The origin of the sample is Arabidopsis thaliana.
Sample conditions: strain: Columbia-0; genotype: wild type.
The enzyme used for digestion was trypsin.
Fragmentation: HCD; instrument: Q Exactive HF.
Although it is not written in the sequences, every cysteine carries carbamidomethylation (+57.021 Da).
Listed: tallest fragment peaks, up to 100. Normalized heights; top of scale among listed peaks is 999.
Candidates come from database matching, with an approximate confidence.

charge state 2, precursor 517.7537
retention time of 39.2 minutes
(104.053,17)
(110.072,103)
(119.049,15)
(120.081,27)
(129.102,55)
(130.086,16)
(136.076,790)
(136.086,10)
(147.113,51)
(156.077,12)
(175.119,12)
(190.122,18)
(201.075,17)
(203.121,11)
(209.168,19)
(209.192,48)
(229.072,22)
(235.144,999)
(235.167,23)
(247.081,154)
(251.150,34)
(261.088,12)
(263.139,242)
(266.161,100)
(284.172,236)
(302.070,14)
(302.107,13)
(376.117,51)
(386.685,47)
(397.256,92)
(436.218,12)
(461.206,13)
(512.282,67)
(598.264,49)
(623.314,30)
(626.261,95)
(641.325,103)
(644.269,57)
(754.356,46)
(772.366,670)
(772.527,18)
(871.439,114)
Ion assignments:
mz,ion
147.113,y1
284.172,y2
397.256,y3
512.282,y4
641.325,y5
772.366,y6
386.685,y6^2+
871.439,y7
436.218,y7^2+
263.139,b2
129.102,y1-H2O
130.086,y1-NH3
266.161,y2-H2O
623.314,y5-H2O
754.356,y6-H2O
235.144,a2
251.150,int(IH)
261.088,int(ME)
376.117,int(MED)
104.053,M immonium
110.072,H immonium
136.076,Y immonium
Top candidate: YVMEDIHK, secure
Mass error: +2.5 ppm | Share of listed intensity explained: 86% | Bonds covered: 7 of 7 | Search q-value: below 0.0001 | Measured neutral mass: 1033.493 Da